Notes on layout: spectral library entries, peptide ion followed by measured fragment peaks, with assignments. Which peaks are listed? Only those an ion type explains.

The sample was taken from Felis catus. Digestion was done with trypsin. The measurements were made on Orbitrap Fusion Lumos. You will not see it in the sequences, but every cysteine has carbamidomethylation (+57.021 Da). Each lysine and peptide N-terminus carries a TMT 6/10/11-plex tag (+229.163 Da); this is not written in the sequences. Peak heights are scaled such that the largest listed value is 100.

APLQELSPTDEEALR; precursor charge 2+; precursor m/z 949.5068
101.07[7] Q immonium,
175.12[40] y1,
230.17[99] whole tag,
273.21[59] a1,
301.21[100] b1,
339.20[14] int PLQ,
359.24[15] y3,
488.28[16] y4,
511.34[13] b3,
617.32[58] y5,
639.40[24] b4,
668.36[15] int PLQELS,
768.44[26] b5,
881.53[28] b6,
930.45[47] y8,
968.56[35] b7,
1017.48[39] y9,
1130.57[20] y10,
1259.61[27] y11,
1597.80[74] y14
Confidence: very high, 99%

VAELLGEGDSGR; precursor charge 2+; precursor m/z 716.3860
158.09[14] y1-17,
175.12[35] y1,
230.17[100] whole tag,
301.24[18] a1,
319.17[70] y3,
329.24[29] b1,
529.32[26] b3,
642.40[30] b4,
677.28[17] y7,
707.38[12] precursor-18^2,
755.49[23] b5,
941.54[15] b7,
1103.53[45] y11,
1113.59[39] b9
Confidence: very high, 99%

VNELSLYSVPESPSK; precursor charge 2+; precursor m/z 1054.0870
230.17[68] whole tag,
376.27[31] y1,
544.32[17] a3,
560.36[73] y3,
572.32[46] b3,
647.39[36] y4,
685.41[37] b4,
772.44[52] b5,
873.48[100] y6,
885.52[35] b6,
1045.57[22] precursor-17^2,
1048.59[27] b7,
1049.59[33] b7+i,
1135.62[24] b8,
1217.67[26] b9-17
Confidence: very high, 99%

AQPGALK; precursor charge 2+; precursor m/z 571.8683
101.07[1] Q immonium,
226.12[2] int QP,
230.17[33] whole tag,
273.21[10] a1,
301.21[35] b1,
357.74[2] y5^2,
376.27[22] y1,
401.27[16] a2,
429.26[60] b2,
489.36[11] y2,
560.40[5] y3,
562.86[3] precursor-18^2,
563.35[13] precursor-17^2,
583.34[3] b4,
617.42[10] y4,
626.38[3] a5,
654.38[11] b5,
714.47[100] y5,
739.46[2] a6,
767.46[9] b6,
825.50[10] y6-17,
842.53[12] y6
Confidence: very high, 99%

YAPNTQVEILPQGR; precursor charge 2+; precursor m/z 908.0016
158.09[9] y1-17,
175.12[31] y1,
230.17[78] whole tag,
365.24[18] a1,
393.23[59] b1,
436.28[16] a2,
440.22[20] y4-17,
457.25[16] y4,
464.27[61] b2,
570.33[15] y5,
683.42[14] y6,
899.00[15] precursor-18^2,
899.48[23] precursor-17^2,
1003.54[16] b7,
1132.58[17] b8,
1245.66[26] b9,
1351.72[100] y12,
1422.77[28] y13
Confidence: very high, 99%